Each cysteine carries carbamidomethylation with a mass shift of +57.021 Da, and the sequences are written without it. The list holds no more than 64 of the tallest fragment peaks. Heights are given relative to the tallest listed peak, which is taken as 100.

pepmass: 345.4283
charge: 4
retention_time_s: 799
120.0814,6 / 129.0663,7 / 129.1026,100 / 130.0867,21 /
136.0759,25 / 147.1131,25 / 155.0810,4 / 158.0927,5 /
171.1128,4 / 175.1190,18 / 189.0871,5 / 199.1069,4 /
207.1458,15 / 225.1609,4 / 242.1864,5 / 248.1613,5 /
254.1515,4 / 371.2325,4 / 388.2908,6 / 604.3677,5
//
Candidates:
  KLEDECSELKK, probability 99%
PTMs: only the fixed ones; Calculated monoisotopic mass: 1377.6810 Da; Matched intensity: 63%; Cleavages seen: 5 of 10; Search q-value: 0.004; Measured neutral mass: 1377.684 Da
Interpreted peaks: 147.1131 is y1; 388.2908 is y3; 604.3677 is y5; 242.1864 is b2; 371.2325 is b3; 129.1026 is y1-H2O; 130.0867 is y1-NH3; 225.1609 is b2-NH3

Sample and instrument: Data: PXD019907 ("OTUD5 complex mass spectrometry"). Derived from Homo sapiens. Conditions of this sample: strain: Hep3B; material: nuclear extract; genotype: stable Flag-OTUD5 overexpression; treatment: bait: Flag-OTUD5; medium: DMEM with 10% FBS; extract: anti-Flag M2 immunoprecipitation. The digestion used trypsin. Fragmentation: HCD; instrument: Q Exactive HF.